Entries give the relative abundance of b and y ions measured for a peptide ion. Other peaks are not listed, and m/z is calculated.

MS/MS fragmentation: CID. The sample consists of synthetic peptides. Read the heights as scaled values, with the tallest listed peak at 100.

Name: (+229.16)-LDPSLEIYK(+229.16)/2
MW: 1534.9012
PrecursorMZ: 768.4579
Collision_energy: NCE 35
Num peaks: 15
343.254 11 b1
376.276 9 y1
458.281 94 b2
539.339 12 y2
642.366 2 b4
652.423 12 y3
755.450 3 b5
781.466 5 y4
884.493 9 b6
894.550 3 y5
981.582 2 y6
997.577 6 b7
1078.635 100 y7
1160.640 4 b8
1193.661 10 y8

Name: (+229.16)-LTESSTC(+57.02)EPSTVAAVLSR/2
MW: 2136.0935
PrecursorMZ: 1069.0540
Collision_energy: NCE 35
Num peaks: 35
343.254 11 b1
375.235 3 y3
444.302 8 b2
474.303 3 y4
545.341 10 y5
573.345 23 b3
616.378 10 y6
660.377 18 b4
715.446 6 y7
739.369 1 y14^2
747.409 13 b5
782.885 1 y15^2
816.494 4 y8
848.456 12 b6
897.931 1 y17^2
903.526 4 y9
1000.579 100 y10
1008.487 15 b7
1129.621 15 y11
1137.530 73 b8
1234.582 3 b9
1289.652 21 y12
1321.614 3 b10
1390.699 18 y13
1422.662 4 b11
1477.732 22 y14
1521.730 6 b12
1564.764 32 y15
1592.768 6 b13
1663.805 6 b14
1693.806 9 y16
1762.873 7 b15
1794.854 23 y17
1875.957 2 b16
1962.989 4 b17

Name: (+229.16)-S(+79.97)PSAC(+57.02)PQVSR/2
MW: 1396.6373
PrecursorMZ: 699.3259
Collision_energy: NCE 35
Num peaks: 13
262.151 2 y2
361.219 1 y3
397.169 37 b1
586.331 20 y5
652.290 7 b4
746.361 13 y6
812.321 10 b5
817.398 8 y7
904.431 2 y8
1001.483 100 y9
1037.432 2 b7
1136.501 4 b8
1223.533 1 b9

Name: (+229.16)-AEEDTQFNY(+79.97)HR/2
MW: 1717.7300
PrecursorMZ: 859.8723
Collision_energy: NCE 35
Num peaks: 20
301.207 7 b1
312.178 2 y2
430.250 16 b2
472.692 1 y6^2
555.208 6 y3
559.292 18 b3
669.250 9 y4
674.319 100 b4
772.816 8 b10^2
775.367 10 b5
816.319 21 y5
903.426 13 b6
1045.425 79 y7
1050.494 8 b7
1160.452 14 y8
1164.537 8 b8
1289.495 6 y9
1407.567 4 b9
1418.537 3 y10
1544.626 16 b10

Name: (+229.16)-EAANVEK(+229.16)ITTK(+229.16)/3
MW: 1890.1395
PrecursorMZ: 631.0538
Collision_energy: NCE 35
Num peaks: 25
188.642 2 y1^2
359.213 29 b1
376.276 25 y1
430.250 18 b2
477.323 25 y2
501.287 14 b3
524.860 100 y5^2
578.371 70 y3
589.381 20 y6^2
600.853 60 b7^2
615.330 38 b4
638.916 7 y7^2
657.395 30 b8^2
691.455 33 y4
695.937 30 y8^2
707.919 21 b9^2
714.398 20 b5
731.456 36 y9^2
758.443 21 b10^2
766.974 90 y10^2
843.441 40 b6
1048.713 4 y5
1177.756 3 y6
1200.699 2 b7
1313.783 1 b8

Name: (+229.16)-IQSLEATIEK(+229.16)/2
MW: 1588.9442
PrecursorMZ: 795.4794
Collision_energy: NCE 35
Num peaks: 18
343.254 56 b1
376.276 96 y1
471.313 68 b2
505.318 69 y2
558.345 71 b3
618.402 56 y3
671.429 83 b4
719.450 85 y4
790.487 38 y5
800.472 39 b5
871.509 66 b6
919.530 78 y6
972.556 52 b7
1032.614 51 y7
1085.640 24 b8
1119.646 100 y8
1214.683 60 b9
1247.704 78 y9

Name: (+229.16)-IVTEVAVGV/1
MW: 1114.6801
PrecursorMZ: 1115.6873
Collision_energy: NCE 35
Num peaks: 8
343.254 2 b1
442.323 4 b2
543.370 3 b3
672.413 24 b4
771.481 38 b5
842.518 76 b6
941.587 100 b7
998.608 26 b8